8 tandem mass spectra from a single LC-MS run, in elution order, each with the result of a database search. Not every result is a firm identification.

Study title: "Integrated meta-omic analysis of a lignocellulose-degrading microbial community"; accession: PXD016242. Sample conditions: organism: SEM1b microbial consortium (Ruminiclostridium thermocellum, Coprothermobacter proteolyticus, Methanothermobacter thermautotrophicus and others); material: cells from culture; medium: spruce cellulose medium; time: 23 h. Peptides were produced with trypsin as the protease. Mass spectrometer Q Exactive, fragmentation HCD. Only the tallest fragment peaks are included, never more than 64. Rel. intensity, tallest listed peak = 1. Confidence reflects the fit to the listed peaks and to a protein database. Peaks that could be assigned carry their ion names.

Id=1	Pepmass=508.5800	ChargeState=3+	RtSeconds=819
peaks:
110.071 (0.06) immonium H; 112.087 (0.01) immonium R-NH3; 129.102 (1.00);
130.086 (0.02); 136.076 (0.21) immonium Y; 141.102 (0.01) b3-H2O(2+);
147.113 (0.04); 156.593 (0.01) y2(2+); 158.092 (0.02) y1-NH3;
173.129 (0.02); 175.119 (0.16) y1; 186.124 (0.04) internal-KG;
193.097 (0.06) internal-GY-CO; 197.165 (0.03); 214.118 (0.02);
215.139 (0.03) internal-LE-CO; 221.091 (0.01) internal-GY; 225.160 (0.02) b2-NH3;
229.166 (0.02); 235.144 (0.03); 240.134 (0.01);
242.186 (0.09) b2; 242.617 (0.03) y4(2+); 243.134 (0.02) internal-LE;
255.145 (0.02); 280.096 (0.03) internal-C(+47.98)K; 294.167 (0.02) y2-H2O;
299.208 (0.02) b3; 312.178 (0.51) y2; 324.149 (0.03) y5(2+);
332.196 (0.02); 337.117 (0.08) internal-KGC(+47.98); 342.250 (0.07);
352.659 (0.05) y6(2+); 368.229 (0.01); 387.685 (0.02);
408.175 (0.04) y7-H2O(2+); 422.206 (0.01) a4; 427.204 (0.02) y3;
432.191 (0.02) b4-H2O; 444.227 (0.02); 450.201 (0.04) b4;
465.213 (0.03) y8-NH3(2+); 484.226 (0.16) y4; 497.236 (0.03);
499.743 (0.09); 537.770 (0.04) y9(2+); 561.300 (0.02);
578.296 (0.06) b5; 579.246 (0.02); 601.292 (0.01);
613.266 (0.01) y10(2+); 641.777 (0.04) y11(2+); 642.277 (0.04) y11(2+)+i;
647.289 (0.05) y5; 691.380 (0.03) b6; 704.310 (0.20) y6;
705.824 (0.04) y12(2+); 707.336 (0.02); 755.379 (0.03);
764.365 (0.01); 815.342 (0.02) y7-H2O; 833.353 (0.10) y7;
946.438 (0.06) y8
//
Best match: LKGC(+47.98)KLEGYGDHR
P(correct): 0.90
Modifications: trioxidation on C4
Theoretical neutral mass: 1522.7198 Da
Matched intensity: 62%
Backbone bonds with an ion: 12 of 12

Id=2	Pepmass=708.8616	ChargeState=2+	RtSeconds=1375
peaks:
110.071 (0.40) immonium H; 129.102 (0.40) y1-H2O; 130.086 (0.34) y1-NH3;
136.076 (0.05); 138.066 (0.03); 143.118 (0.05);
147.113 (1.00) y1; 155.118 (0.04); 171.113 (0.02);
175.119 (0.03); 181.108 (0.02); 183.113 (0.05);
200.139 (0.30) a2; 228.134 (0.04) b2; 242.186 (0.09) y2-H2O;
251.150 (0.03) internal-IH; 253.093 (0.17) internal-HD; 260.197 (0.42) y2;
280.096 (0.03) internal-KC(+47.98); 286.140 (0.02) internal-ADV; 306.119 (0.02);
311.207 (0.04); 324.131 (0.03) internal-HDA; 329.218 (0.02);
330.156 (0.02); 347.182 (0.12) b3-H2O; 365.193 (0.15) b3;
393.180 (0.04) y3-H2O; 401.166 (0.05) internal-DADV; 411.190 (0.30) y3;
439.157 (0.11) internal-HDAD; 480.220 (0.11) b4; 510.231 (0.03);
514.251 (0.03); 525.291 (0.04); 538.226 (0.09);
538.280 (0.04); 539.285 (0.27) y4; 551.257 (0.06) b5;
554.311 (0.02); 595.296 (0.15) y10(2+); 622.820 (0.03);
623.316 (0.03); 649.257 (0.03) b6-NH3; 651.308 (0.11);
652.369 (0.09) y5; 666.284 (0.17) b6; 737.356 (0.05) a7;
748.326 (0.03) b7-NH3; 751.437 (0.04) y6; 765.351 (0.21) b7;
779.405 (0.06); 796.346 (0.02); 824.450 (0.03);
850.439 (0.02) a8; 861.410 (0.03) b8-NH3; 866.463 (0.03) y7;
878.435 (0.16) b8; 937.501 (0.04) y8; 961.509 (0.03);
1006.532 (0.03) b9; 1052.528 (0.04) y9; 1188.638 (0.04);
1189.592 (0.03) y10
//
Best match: NIHDADVIKC(+47.98)LK
P(correct): 0.90
Modifications: trioxidation on C10
Theoretical neutral mass: 1415.7079 Da
Matched intensity: 85%
Backbone bonds with an ion: 10 of 11

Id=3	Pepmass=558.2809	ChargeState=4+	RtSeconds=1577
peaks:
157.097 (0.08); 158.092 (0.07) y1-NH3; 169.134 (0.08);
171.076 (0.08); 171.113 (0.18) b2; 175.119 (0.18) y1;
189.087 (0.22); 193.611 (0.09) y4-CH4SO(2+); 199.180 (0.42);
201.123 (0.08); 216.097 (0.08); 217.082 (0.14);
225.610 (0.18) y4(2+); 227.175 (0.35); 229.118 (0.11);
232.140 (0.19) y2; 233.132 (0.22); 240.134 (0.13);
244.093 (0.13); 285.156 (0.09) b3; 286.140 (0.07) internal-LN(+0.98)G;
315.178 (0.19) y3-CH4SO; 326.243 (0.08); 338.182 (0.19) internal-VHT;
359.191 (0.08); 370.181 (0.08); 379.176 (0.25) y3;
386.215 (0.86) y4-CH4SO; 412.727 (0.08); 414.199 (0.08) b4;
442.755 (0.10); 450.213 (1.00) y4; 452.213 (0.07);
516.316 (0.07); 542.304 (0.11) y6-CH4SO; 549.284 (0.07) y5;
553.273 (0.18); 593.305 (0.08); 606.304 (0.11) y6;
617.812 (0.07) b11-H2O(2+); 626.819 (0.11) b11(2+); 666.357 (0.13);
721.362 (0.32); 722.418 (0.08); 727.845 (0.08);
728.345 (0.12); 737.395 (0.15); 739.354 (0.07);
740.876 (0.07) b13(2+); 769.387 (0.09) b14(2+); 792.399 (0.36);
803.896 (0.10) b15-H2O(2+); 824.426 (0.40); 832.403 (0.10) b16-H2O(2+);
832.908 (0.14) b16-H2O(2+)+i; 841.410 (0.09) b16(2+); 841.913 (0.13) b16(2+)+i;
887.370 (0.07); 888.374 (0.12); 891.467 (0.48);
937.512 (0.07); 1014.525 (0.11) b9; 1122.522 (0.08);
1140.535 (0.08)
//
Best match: GLNEKPEFVHTLN(+0.98)GSGVAM(+15.99)GR
P(correct): 0.95
Modifications: deamidation on N13 and oxidation on M19
Theoretical neutral mass: 2229.0848 Da
Matched intensity: 47%
Backbone bonds with an ion: 13 of 20

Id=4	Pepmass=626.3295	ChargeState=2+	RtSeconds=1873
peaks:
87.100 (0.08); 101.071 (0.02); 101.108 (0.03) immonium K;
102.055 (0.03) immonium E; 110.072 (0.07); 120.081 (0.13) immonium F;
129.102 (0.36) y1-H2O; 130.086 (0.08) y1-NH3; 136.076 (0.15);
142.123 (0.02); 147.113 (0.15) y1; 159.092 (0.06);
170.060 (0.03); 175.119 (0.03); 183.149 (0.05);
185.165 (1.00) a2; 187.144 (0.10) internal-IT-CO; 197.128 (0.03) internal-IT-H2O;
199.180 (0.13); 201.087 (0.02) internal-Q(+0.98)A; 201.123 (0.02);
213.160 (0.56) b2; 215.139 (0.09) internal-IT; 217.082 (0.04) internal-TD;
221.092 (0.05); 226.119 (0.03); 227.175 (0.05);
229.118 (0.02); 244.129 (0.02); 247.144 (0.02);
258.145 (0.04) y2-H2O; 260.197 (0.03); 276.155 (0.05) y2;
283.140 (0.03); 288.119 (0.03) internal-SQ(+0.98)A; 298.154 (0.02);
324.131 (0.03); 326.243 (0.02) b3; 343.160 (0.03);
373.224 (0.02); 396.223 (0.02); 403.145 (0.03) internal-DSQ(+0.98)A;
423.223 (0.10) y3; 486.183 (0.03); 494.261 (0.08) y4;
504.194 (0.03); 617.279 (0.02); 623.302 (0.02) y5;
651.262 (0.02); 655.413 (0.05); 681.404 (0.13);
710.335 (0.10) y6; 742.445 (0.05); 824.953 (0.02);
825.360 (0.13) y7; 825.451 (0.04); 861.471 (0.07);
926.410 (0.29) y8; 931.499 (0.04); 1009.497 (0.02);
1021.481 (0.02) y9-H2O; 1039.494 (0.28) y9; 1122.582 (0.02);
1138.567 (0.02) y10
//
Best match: LVITDSQ(+0.98)AFEK
P(correct): 0.99
Modifications: deamidation on Q7
Theoretical neutral mass: 1250.6394 Da
Matched intensity: 71%
Backbone bonds with an ion: 10 of 10

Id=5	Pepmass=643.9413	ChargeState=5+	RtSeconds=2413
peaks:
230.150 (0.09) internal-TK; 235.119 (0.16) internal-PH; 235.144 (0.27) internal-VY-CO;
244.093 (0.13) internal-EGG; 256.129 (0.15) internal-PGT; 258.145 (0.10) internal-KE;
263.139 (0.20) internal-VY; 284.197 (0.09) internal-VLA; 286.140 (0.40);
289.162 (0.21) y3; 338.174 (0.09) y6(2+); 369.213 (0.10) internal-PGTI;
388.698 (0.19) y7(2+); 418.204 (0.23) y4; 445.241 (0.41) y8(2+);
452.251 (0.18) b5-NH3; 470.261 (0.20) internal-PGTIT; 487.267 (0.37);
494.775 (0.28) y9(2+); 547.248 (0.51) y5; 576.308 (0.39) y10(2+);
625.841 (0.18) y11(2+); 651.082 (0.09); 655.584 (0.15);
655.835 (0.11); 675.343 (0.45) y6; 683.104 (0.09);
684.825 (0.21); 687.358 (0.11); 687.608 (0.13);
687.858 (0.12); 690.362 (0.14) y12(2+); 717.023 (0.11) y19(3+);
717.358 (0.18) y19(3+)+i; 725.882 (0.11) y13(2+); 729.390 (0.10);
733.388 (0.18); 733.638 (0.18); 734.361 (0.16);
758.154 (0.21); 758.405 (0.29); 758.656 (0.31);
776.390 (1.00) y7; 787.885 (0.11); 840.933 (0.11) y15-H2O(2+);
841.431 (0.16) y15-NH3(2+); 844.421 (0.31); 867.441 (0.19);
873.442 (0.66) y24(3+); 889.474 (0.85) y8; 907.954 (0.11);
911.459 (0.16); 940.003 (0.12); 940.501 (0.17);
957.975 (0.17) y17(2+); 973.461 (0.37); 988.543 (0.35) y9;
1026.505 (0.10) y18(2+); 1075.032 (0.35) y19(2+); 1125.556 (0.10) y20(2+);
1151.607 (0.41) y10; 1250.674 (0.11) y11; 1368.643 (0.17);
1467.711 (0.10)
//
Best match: GQVLAKPGTITPHTN(+0.98)FTAEVYVLTKEEGGR as its M+1 isotope
P(correct): 0.85
Other contenders: something unlisted 0.15
Modifications: deamidation on N15
Theoretical neutral mass: 3213.6670 Da
Matched intensity: 65%
Backbone bonds with an ion: 16 of 29

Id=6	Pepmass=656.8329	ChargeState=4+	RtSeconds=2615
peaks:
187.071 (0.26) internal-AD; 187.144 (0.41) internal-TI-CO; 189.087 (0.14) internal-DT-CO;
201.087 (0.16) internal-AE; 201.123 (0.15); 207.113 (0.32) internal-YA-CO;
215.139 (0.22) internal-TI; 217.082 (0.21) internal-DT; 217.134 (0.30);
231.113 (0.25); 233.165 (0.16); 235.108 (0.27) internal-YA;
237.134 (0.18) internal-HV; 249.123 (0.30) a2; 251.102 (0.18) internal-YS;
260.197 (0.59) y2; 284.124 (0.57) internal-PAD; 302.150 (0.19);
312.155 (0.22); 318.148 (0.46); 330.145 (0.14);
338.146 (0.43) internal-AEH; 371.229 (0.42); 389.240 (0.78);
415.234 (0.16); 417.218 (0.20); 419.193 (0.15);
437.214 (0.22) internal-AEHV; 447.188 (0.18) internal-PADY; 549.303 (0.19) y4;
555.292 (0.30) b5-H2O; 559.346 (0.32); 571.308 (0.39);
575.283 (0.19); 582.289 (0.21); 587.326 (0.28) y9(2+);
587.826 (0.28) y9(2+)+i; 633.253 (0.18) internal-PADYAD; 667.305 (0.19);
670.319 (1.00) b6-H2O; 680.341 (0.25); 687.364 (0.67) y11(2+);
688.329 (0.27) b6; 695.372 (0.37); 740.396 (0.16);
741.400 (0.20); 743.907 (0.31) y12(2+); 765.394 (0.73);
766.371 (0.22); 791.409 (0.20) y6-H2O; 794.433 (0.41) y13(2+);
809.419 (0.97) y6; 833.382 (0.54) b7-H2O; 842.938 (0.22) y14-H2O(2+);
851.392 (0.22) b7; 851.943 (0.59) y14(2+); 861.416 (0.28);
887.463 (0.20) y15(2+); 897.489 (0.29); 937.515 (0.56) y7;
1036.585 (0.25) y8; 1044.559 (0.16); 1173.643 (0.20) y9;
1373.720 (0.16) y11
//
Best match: EFKPADYADTIAEHVKPYSW(+15.99)LK
P(correct): 0.70
Other contenders: something unlisted 0.30

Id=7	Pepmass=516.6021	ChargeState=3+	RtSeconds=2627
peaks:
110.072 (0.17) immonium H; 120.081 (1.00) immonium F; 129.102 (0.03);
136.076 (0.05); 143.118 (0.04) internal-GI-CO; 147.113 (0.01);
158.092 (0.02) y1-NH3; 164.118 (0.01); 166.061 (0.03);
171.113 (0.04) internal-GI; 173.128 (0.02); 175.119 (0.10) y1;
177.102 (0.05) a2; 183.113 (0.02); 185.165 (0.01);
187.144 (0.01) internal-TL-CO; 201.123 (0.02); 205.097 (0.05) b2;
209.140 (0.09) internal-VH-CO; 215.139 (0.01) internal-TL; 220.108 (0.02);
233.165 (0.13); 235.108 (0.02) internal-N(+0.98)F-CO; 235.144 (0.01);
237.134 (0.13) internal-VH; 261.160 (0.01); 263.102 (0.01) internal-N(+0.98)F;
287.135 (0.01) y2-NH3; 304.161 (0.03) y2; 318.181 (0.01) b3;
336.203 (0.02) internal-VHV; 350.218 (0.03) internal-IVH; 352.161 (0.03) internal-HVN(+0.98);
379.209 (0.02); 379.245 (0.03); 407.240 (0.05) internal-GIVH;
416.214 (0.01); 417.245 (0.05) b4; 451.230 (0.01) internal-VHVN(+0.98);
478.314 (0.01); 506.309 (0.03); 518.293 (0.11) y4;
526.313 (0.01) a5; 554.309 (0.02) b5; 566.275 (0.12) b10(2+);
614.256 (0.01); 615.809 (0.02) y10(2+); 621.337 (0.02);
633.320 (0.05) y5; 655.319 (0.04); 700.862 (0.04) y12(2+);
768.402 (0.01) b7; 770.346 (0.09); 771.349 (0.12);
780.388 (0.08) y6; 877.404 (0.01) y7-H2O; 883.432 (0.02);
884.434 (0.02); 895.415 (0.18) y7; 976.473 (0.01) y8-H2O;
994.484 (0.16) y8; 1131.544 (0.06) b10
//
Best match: FGIVHVN(+0.98)FDTLER
P(correct): 0.99
Modifications: deamidation on N7
Theoretical neutral mass: 1546.7780 Da
Matched intensity: 78%
Backbone bonds with an ion: 12 of 12

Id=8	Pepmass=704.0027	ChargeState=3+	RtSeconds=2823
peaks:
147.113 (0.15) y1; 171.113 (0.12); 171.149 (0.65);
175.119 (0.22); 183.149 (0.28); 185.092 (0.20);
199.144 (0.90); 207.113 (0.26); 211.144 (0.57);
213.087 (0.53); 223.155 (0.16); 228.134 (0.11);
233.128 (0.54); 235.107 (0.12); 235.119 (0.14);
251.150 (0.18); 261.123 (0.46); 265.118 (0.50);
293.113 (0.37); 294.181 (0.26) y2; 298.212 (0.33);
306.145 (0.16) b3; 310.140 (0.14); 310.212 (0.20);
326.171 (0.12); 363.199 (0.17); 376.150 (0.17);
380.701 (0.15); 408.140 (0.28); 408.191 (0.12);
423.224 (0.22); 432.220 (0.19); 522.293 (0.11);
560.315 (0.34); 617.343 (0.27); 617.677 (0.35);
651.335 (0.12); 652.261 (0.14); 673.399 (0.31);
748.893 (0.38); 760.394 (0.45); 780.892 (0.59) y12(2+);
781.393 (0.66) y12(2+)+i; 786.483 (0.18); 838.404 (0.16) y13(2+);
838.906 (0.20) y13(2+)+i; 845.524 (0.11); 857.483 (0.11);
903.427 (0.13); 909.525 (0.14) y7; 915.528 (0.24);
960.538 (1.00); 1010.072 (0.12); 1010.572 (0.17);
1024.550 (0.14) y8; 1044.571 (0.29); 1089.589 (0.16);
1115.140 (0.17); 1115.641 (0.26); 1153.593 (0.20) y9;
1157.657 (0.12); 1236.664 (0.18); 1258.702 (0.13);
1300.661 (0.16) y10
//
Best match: AAYEDPYFEDSLMK(+57.02)VFK
P(correct): 0.30
Other contenders: AAYEDPYFEDSLM(+57.02)KVFK 0.10; something unlisted 0.60
Too few site-determining ions to place the modification firmly.